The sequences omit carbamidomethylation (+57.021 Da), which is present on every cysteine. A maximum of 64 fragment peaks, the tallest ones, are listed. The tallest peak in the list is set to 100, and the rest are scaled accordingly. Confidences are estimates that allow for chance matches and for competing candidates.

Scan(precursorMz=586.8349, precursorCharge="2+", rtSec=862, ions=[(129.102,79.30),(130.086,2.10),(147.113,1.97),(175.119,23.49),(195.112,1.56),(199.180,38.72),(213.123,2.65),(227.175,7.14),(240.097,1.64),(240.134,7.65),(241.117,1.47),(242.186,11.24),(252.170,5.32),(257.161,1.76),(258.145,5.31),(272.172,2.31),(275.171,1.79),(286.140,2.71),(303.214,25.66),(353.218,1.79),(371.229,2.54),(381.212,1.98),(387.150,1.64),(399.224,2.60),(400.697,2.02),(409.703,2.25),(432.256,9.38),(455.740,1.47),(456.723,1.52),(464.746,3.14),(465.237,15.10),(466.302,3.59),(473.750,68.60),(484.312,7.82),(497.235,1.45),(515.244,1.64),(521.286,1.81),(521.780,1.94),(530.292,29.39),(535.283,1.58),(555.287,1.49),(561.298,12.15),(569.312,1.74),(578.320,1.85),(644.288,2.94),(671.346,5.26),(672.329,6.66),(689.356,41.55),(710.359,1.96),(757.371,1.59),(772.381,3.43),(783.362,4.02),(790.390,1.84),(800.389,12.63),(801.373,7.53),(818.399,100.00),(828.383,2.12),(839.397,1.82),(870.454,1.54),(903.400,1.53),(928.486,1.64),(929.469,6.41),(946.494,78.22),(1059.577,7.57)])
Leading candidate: LLKEQEEKR - medium, 80%; else LLKEQEERK - very low, 10%
More than one sequence is compatible with the scan.
Explained peaks, assuming the first: 175.119 y1, 199.180 a2, 227.175 b2, 240.134 int(KE-H2O), 242.186 int(LK), 258.145 int(KE), 303.214 y2, 353.218 int(LKE-H2O), 371.229 int(LKE), 387.150 int(EQE), 400.697 y6-H2O 2+, 409.703 y6 2+, 432.256 y3, 464.746 y7-H2O 2+, 465.237 y7-NH3 2+, 466.302 b4-H2O, 473.750 y7 2+, 484.312 b4, 515.244 int(KEQE), 521.286 y8-H2O 2+, 521.780 y8-NH3 2+, 530.292 y8 2+, 561.298 y4, 578.320 parent-NH3 2+, 671.346 y5-H2O, 672.329 y5-NH3, 689.356 y5, 800.389 y6-H2O, 801.373 y6-NH3, 818.399 y6, 870.454 b7, 928.486 y7-H2O, 929.469 y7-NH3, 946.494 y7, 1059.577 y8

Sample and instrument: The sample analysed here came from Homo sapiens. The proteins underwent trypsin digestion. The fragments were produced by HCD.